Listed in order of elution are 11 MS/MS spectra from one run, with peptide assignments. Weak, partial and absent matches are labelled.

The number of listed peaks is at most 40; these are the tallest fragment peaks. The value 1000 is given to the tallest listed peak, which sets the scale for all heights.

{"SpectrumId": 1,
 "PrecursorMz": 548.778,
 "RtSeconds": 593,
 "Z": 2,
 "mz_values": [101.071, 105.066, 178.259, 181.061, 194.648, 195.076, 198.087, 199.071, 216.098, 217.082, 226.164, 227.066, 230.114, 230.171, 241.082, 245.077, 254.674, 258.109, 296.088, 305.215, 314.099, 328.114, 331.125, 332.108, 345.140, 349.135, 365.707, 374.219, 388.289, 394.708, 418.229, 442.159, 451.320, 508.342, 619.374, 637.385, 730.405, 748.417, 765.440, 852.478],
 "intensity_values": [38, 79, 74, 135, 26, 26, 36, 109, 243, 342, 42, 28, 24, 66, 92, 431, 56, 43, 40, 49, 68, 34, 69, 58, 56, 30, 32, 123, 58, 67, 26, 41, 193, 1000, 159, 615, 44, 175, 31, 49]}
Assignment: DESQEGK(+304.21)
Confidence: very strong, 99%
Interpreted peaks:
* 508.342 = y2
* 637.385 = y3
* 245.077 = b2
* 217.082 = a2
* 216.098 = int(SQ)
* 451.320 = y1
* 748.417 = y4-17
* 619.374 = y3-18
* 374.219 = y4-18(2+)
* 314.099 = b3-18
* 332.108 = b3
* 345.140 = int(ESQ)
* 852.478 = y5
* 305.215 = cleaved tag
* 258.109 = int(QE)
* 442.159 = b4-18
* 101.071 = immonium Q
* 198.087 = int(SQ-18)
* 765.440 = y4
* 227.066 = b2-18
* 418.229 = y5-17(2+)
* 230.114 = int(QE-28)

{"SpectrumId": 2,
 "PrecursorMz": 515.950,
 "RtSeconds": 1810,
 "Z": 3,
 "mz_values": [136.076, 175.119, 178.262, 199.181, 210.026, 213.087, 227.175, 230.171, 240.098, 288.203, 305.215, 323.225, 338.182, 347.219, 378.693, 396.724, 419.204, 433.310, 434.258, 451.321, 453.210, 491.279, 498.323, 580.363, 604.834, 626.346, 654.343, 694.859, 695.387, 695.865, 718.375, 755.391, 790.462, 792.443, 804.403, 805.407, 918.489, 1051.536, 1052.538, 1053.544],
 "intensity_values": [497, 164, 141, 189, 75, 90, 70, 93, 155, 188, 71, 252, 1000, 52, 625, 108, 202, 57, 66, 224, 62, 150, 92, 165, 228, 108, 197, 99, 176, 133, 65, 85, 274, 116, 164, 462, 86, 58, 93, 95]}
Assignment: K(+304.21)LEDFRDYR
Confidence: weak, 50%
Other possibilities: (+304.21)-KLEDFRDYR (very weak, 15%)
Localization is not certain.
Interpreted peaks (top candidate):
* 338.182 = y2
* 378.693 = y5(2+)
* 136.076 = immonium Y
* 790.462 = b4
* 604.834 = b7(2+)
* 419.204 = int(DFR)
* 175.119 = y1
* 305.215 = cleaved tag
* 453.210 = y3

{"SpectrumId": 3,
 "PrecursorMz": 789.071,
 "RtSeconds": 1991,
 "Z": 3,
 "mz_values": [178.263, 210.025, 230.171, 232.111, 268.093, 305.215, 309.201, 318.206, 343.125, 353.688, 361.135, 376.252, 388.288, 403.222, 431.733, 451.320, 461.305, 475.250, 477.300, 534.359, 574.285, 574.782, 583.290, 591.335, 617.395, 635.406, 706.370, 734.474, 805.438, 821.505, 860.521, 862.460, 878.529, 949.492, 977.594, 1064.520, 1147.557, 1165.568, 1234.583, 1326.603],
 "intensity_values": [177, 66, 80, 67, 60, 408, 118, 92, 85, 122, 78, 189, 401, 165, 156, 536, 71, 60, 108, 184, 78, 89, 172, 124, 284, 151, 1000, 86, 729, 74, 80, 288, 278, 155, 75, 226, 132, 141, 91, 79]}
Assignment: (+304.21)-ASGYTFTDYGM(+15.99)NWVK(+304.21) as its M+1 isotope
Confidence: very weak, 35%
Other possibilities: (+304.21)-ASGYTFTSFDISWM(+15.99)K(+304.21) (very weak, 10%); (+304.21)-ASGYTFTDYGMNW(+15.99)VK(+304.21) as its M+1 isotope (very weak, 5%)
Interpreted peaks (top candidate):
* 451.320 = y1
* 305.215 = cleaved tag
* 376.252 = b1
* 1147.557 = b8

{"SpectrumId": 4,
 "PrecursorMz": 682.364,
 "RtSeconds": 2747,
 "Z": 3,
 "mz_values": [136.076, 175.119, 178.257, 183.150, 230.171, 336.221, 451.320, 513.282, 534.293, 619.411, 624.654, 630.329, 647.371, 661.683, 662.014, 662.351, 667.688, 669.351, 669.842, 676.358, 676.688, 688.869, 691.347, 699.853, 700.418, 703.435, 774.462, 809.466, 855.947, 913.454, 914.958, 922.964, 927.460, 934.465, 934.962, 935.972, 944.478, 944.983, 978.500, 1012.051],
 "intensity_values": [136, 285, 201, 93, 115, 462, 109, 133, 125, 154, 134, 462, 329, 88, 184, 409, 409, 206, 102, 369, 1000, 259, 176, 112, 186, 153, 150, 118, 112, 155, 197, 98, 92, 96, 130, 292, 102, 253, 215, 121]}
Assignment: no reliable match

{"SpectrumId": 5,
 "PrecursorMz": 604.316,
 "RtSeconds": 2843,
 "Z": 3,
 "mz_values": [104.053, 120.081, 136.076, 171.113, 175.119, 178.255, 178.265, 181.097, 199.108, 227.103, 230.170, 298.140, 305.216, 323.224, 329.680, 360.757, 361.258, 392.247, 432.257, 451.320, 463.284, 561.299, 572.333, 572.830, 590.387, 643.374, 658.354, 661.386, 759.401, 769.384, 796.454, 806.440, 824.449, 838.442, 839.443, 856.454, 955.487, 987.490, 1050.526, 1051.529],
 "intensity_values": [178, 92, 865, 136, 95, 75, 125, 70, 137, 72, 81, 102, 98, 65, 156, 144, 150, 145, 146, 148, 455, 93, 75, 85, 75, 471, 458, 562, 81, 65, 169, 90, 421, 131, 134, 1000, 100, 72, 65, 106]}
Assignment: (+304.21)-SAPTYMPTPEAVSR
Confidence: very strong, 99%
Interpreted peaks:
* 856.454 = y8
* 136.076 = immonium Y
* 661.386 = b4
* 643.374 = b4-18
* 658.354 = y6
* 463.284 = b2
* 824.449 = b5
* 104.053 = immonium M
* 796.454 = a5
* 329.680 = y6(2+)
* 432.257 = y4
* 392.247 = b1
* 199.108 = int(PT)
* 171.113 = int(AV)
* 839.443 = y8-18 isotope
* 838.442 = y8-18
* 298.140 = int(PEA)
* 955.487 = b6
* 305.216 = cleaved tag
* 175.119 = y1
* 561.299 = y5
* 806.440 = b5-18
* 759.401 = y7
* 987.490 = y9
* 227.103 = int(PE)
* 181.097 = int(PT-18)

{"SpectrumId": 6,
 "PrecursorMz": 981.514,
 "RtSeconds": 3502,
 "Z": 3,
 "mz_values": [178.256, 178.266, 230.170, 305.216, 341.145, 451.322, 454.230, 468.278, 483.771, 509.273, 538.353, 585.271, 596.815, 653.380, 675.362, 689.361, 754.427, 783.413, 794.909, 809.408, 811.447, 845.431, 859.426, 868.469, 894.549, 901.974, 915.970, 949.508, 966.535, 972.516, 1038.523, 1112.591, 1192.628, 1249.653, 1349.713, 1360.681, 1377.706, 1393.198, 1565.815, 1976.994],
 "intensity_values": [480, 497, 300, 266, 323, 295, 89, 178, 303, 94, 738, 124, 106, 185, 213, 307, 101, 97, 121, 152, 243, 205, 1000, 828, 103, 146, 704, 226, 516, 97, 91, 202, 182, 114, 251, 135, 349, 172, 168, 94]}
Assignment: (+304.21)-YLNRDPEGQPGGELMLGGTDSK(+304.21)
Confidence: very strong, 99%
Interpreted peaks:
* 859.426 = b13(2+)
* 868.469 = y6
* 538.353 = y2
* 915.970 = b14(2+)
* 966.535 = b5
* 1377.706 = b9
* 341.145 = int(PGGE)
* 689.361 = b9(2+)
* 483.771 = b5(2+)
* 451.322 = y1
* 305.216 = cleaved tag
* 1349.713 = a9
* 811.447 = y5
* 949.508 = b5-17
* 1112.591 = y8
* 653.380 = y3
* 1192.628 = b7
* 468.278 = b1
* 1565.815 = y13
* 1360.681 = b9-17
* 585.271 = int(PGGELM)
* 794.909 = b12(2+)
* 1249.653 = b8
* 596.815 = b7(2+)
* 754.427 = y4
* 783.413 = y13(2+)
* 1976.994 = y17
* 454.230 = int(PGGEL)

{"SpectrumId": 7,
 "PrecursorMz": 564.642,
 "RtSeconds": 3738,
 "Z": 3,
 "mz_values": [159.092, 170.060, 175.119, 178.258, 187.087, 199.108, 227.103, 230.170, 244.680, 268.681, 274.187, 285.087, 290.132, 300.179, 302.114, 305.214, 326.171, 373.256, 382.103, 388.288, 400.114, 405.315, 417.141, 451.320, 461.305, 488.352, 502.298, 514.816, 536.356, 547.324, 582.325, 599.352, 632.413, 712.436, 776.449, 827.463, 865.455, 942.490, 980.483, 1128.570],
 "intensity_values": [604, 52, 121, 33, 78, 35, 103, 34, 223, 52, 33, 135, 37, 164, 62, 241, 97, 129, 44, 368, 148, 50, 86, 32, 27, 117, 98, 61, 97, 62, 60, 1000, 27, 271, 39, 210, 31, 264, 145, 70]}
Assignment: K(+304.21)MWDDLPEVVR
Confidence: moderate, 75%
Other possibilities: (+304.21)-KMWDDLPEVVR (very weak, 25%)
Localization is not certain.
Interpreted peaks (top candidate):
* 599.352 = y5
* 159.092 = immonium W
* 712.436 = y6
* 942.490 = y8
* 305.214 = cleaved tag
* 827.463 = y7
* 300.179 = y5(2+)
* 980.483 = b5
* 373.256 = y3
* 175.119 = y1
* 227.103 = int(PE)
* 502.298 = y4
* 536.356 = a2
* 326.171 = int(DLP)
* 417.141 = int(WDD)
* 1128.570 = y9
* 302.114 = int(WD)
* 547.324 = b2-17
* 582.325 = y5-17
* 405.315 = a1
* 199.108 = int(PE-28)
* 274.187 = y2
* 865.455 = b4

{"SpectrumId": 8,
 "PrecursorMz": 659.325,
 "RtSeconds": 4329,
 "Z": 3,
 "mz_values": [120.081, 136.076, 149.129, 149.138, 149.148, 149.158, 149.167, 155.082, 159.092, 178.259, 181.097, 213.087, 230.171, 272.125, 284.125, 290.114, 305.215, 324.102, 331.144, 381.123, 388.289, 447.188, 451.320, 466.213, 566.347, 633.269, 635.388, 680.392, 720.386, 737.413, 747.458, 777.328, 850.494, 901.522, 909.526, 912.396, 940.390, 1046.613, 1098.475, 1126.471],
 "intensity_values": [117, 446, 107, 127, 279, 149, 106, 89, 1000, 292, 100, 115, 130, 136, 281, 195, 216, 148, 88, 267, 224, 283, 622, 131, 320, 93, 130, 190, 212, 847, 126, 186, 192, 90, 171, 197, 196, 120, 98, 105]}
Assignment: YC(+57.02)GLPGEYWLGNDK(+304.21)
Confidence: very strong, 99%
Interpreted peaks:
* 159.092 = immonium W
* 737.413 = y4
* 451.320 = y1
* 136.076 = immonium Y
* 566.347 = y2
* 447.188 = int(PGEY)
* 284.125 = int(PGE)
* 381.123 = b3
* 305.215 = cleaved tag
* 720.386 = y4-17
* 912.396 = a8
* 940.390 = b8
* 850.494 = y5
* 680.392 = y3
* 777.328 = b7
* 324.102 = b2
* 1126.471 = b9
* 1098.475 = a9
* 633.269 = int(PGEYW)
* 155.082 = int(PG)
* 331.144 = int(C(+57.02)GL)

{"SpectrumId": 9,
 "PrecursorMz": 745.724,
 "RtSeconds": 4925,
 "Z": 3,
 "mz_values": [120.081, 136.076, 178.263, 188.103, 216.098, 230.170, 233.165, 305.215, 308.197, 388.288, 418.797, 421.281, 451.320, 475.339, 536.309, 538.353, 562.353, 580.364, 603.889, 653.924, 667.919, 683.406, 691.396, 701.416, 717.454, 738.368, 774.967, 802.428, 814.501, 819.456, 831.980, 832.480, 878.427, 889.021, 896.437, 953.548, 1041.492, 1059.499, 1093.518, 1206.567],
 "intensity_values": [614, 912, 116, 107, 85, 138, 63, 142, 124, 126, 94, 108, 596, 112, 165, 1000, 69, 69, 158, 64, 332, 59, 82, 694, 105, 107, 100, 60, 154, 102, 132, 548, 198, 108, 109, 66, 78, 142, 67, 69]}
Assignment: NTPPILDSDGTYFLYSK(+304.21)
Confidence: strong, 90%
Interpreted peaks:
* 538.353 = y2
* 136.076 = immonium Y
* 701.416 = y3
* 120.081 = immonium F
* 451.320 = y1
* 536.309 = int(PPILD)
* 814.501 = y4
* 305.215 = cleaved tag
* 308.197 = int(PPI)
* 421.281 = int(PPIL)
* 188.103 = a2
* 216.098 = b2
* 1093.518 = b11-18
* 683.406 = y3-18

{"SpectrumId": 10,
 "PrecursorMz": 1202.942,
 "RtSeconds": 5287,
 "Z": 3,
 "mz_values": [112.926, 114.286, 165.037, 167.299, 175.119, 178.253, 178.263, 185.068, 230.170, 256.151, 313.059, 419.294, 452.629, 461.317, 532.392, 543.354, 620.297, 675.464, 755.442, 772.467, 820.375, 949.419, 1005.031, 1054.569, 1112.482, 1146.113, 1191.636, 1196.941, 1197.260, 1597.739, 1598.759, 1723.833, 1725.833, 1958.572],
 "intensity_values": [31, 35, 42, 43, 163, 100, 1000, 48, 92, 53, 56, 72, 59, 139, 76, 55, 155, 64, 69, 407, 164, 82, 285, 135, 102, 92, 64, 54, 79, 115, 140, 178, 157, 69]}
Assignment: (+304.21)-RVPDITEC(+57.02)K(+304.21)EGDVLC(+57.02)IYEAEMQWR as its M+1 isotope
Confidence: strong, 90%
Interpreted peaks:
* 772.467 = b4
* 1005.031 = b12(2+)
* 820.375 = y6
* 175.119 = y1
* 620.297 = y4
* 461.317 = b1
* 1054.569 = b13(2+)
* 1597.739 = y12
* 1112.482 = y8
* 949.419 = y7
* 532.392 = a2
* 755.442 = b4-17
* 543.354 = b2-17
* 1196.941 = p-17(3+)

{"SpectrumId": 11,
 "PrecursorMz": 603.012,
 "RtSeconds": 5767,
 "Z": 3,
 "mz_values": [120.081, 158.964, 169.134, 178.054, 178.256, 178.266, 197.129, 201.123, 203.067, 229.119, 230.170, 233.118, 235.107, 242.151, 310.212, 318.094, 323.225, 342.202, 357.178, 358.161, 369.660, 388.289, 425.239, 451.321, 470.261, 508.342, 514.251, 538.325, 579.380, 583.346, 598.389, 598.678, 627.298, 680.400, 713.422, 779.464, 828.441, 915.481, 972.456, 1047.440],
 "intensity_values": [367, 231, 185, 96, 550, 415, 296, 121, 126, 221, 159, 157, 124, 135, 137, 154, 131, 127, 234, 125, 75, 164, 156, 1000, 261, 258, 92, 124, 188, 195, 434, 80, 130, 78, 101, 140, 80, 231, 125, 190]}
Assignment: LDIQLPVISDDFK(+304.21)
Confidence: very strong, 99%
Interpreted peaks:
* 451.321 = y1
* 598.389 = y2
* 120.081 = immonium F
* 197.129 = int(PV)
* 470.261 = b4
* 357.178 = int(DIQ)
* 915.481 = y5
* 229.119 = b2
* 583.346 = b5
* 169.134 = int(PV-28)
* 318.094 = int(SDD)
* 779.464 = b7
* 310.212 = int(LPV)
* 242.151 = int(IQ)
* 627.298 = int(PVISDD)
* 342.202 = b3
* 203.067 = int(SD)
* 201.123 = a2
* 713.422 = y3
* 828.441 = y4
* 680.400 = b6

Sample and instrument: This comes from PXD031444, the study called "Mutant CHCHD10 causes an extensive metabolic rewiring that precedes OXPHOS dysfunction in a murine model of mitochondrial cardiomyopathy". Sample source (organism): Mus musculus. Sample details: material: heart. Enzyme used for proteolysis: trypsin. Spectra were acquired by HCD fragmentation; the instrument was Orbitrap Fusion Lumos.